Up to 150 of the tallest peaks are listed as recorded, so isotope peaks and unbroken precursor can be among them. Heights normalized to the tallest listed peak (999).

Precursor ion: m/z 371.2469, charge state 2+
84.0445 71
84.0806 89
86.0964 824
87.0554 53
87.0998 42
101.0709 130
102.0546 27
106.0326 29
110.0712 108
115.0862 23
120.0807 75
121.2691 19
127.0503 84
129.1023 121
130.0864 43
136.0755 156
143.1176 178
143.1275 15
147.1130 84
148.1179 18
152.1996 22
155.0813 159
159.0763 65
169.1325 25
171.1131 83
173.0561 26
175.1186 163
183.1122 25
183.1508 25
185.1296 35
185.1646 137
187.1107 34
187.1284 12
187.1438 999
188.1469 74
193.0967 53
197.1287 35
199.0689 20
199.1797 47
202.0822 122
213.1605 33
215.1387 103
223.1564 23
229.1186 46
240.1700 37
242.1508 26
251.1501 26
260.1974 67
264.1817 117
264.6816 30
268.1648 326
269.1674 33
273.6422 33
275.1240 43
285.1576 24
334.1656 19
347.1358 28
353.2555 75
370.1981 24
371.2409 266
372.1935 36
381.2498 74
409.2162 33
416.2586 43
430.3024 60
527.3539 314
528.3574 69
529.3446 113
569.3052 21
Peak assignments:
ion	m/z
y(1) +K	147.1130
y(2) +L	260.1974
y(4) +GL	430.3024
y(5) +P	527.3539
y(5)²⁺	264.1817
b(2) +TL	215.1387
y(1)-H2O	129.1023
y(1)-NH3	130.0864
b(2)-H2O	197.1287
a(2)	187.1438
int(GL-CO)	143.1176
int(PG)	155.0813
int(GL)	171.1131
int(LPG)	268.1648
int(LPGL)	381.2498
imm K-NH3	84.0806
imm L/I	86.0964
imm L/I iso1	87.0998
y(1) iso1	148.1179
a(2) iso1	188.1469
y(5)²⁺ iso1	264.6816
int(LPG) iso1	269.1674
y(5) iso1	528.3574
ID: TLPGLLK
P(correct): 0.85
Runners-up: another sequence or form, 0.15
Mods: none | Molecular formula: C35H64N8O9 | Calculated mass: 740.4796 Da | Intensity explained: 61% | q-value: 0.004 | Order not shown by the fragments: T1-L2, G4-L5

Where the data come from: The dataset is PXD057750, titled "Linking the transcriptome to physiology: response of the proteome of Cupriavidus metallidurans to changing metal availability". The sample under study is from Cupriavidus metallidurans CH34. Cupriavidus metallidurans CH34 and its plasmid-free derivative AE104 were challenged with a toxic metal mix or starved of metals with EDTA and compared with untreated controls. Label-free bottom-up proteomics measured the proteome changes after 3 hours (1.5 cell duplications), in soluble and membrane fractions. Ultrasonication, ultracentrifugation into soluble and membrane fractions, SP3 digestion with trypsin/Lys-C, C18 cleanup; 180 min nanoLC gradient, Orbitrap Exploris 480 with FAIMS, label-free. The sample was digested using trypsin. Setup: Orbitrap Exploris 480, HCD.